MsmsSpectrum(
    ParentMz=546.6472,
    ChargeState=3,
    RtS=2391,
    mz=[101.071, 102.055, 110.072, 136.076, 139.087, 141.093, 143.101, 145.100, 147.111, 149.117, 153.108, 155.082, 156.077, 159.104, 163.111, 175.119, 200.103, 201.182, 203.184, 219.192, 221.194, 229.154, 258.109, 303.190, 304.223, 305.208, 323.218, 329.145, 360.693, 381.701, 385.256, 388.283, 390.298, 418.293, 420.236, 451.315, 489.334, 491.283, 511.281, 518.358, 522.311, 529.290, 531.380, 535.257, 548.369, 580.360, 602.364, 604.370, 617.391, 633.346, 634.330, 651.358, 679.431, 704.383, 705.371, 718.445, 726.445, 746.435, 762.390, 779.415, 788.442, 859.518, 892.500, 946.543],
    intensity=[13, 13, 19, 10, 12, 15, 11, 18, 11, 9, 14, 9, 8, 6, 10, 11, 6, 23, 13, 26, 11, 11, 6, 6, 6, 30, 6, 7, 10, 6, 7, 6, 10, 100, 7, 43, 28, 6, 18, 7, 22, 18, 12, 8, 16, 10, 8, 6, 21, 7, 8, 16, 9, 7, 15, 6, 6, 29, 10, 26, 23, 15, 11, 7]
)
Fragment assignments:
229.154: y2 +PL
385.256: y3 +R
522.311: y4 +H
651.358: y5 +E
779.415: y6 +Q
892.500: y7 +I
418.293: b1 +[+304.2054]-L
489.334: b2 +A
617.391: b3 +Q
746.435: b4 +E
859.518: b5 +I
633.346: y5-H2O
634.330: y5-NH3
762.390: y6-NH3
381.701: y6-NH3++
390.298: a1
200.103: int(AQ)
258.109: int(QE)
329.145: int(AQE)
101.071: immonium Q
102.055: immonium E
110.072: immonium H
Likeliest peptide: [+304.2054]-LAQEIQEHRPL
Est. probability: 99%
Other contenders: none
Modifications: an iTRAQ 8-plex tag on the N-terminus | Calculated monoisotopic mass: 1636.9204 Da | Precursor mass error: -0.4 ppm | Observed mass: 1636.920 Da

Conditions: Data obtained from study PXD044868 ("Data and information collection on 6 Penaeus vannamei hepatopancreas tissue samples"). Source species: Penaeus vannamei. Sample details: material: hepatopancreas; treatment: white spot syndrome virus infection; time: 12 h post infection. Peptides were produced with trypsin as the protease. MS instrument: Q Exactive HF.